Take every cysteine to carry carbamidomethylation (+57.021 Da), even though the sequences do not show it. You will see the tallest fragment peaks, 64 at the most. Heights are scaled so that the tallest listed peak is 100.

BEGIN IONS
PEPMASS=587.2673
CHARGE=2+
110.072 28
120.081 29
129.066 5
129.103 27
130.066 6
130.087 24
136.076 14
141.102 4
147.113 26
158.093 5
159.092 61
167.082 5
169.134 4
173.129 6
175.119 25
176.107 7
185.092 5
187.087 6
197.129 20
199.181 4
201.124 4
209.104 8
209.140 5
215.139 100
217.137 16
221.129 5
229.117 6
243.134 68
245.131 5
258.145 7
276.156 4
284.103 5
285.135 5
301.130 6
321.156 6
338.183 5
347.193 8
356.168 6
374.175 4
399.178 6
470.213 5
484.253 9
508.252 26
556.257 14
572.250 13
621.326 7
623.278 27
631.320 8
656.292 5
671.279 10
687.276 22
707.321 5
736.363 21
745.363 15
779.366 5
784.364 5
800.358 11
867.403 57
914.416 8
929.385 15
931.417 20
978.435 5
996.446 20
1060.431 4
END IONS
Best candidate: IEMIDSM[+15.9949]YR - confident, 98%
Chemical formula: C49H80N12O17S2; Calculated mass: 1172.5206 Da; Precursor mass error: -0.5 ppm; Bond coverage: 6 of 8; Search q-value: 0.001; Observed mass: 1172.520 Da; Stretches of unproven order: I1-E2, S6-M7
Matched peaks: imm Y 136.076, y1-17 158.093, y1 175.119, a2 215.139, b2 243.134, y2-17 321.156, y2 338.183, b3-18 356.168, b3 374.175, y4-64 508.252, y4 572.250, y5-64 623.278, y5 687.276, y6-64 736.363, y6 800.358, y7-64 867.403, y8-64 996.446

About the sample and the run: Species in the dataset: Spodoptera frugiperda and Trichoplusia ni. Experimental condition: strain: Sf21; material: cells; extract: tryptic peptides, high pH reversed-phase prefractionated; method: MaxQuant Andromeda peak list, HCD FTMS. Digest: trypsin. Note that fragments of known charge are reported as if singly charged.